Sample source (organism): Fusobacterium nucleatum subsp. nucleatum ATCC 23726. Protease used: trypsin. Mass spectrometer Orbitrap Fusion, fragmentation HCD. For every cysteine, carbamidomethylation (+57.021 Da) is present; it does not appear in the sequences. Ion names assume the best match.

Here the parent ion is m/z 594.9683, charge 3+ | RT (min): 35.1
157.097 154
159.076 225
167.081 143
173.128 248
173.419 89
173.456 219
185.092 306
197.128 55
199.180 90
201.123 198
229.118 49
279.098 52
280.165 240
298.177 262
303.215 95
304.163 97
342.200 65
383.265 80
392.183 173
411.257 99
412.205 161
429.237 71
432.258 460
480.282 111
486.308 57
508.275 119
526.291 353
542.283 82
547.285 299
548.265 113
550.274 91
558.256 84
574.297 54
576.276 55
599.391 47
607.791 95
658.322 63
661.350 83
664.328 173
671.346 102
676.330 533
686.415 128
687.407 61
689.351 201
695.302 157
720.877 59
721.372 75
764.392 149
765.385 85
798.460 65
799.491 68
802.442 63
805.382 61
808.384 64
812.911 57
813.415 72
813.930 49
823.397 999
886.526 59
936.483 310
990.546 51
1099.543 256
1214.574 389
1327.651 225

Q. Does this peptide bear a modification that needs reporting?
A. None to report.

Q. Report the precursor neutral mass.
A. (m/z − 1.00728) × 3 = 1781.883 Da.

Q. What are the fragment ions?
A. 303.215 = y2 +RK, 432.258 = y3 +E, 547.285 = y4 +D, 676.330 = y5 +E, 823.397 = y6 +F, 412.205 = y6++, 936.483 = y7 +L, 1099.543 = y8 +Y, 550.274 = y8++, 1214.574 = y9 +D, 607.791 = y9++, 1327.651 = y10 +I, 664.328 = y10++, 720.877 = y11++ +I, 764.392 = y12++ +S, 812.911 = y13++ +P, 542.283 = y13+++, 159.076 = b2 +SA, 658.322 = y5-H2O, 805.382 = y6-H2O, 157.097 = PS-CO internal, 167.081 = PS-H2O internal, 173.128 = SI-CO internal, 185.092 = PS internal, 201.123 = SI internal, 229.118 = ID internal, 279.098 = DY internal, 280.165 = PSI-H2O internal, 298.177 = PSI internal, 392.183 = IDY internal, 429.237 = SIID internal, 526.291 = PSIID internal, 689.351 = PSIIDY internal, 813.415 = y13++ 13C

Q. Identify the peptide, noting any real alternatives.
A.
- SAPSIIDYLFEDERK	0.99